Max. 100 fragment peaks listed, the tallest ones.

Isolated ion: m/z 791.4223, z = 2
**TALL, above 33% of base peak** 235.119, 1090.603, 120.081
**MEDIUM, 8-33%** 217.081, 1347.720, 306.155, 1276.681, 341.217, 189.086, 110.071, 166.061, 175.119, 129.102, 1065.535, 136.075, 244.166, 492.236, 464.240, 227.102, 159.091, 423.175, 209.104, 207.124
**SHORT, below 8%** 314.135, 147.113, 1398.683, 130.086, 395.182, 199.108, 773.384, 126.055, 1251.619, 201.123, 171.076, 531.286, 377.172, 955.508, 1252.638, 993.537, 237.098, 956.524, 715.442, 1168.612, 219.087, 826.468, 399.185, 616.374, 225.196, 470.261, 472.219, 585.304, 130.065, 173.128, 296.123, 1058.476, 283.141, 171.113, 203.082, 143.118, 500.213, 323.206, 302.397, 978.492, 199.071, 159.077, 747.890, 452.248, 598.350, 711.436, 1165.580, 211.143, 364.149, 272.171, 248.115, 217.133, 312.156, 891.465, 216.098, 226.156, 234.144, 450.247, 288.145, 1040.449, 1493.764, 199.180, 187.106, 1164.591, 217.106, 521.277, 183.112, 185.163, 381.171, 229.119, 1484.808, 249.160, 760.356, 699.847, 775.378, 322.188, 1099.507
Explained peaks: 175.119 -> y1, 616.374 -> y5, 715.442 -> y6, 993.537 -> y8, 1090.603 -> y9, 1276.681 -> y10, 1347.720 -> y11, 235.119 -> b2, 306.155 -> b3, 492.236 -> b4, 217.106 -> b2-H2O, 288.145 -> b3-H2O, 207.124 -> a2, 464.240 -> a4, 173.128 -> SL-CO internal, 183.112 -> SL-H2O internal, 187.106 -> VS internal, 201.123 -> SL internal, 209.104 -> HA internal, 395.182 -> HAW internal, 110.071 -> imm(H), 120.081 -> imm(F), 159.091 -> imm(W)
Sequence: PHAWPFMVSLQLR (confidence 99%)
Formula: C75H112N20O16S
Monoisotopic mass: 1580.8286 Da
Error: +0.9 ppm
Bond coverage: 7 of 12
Protein's organism: Homo sapiens

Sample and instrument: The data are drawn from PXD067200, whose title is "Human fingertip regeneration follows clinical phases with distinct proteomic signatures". The material is from Homo sapiens. The sample: material: wound fluid; clinical group: fingertip amputation wound; treatment: silicone finger cap. The proteins were cleaved with trypsin. MS used: Q Exactive HF.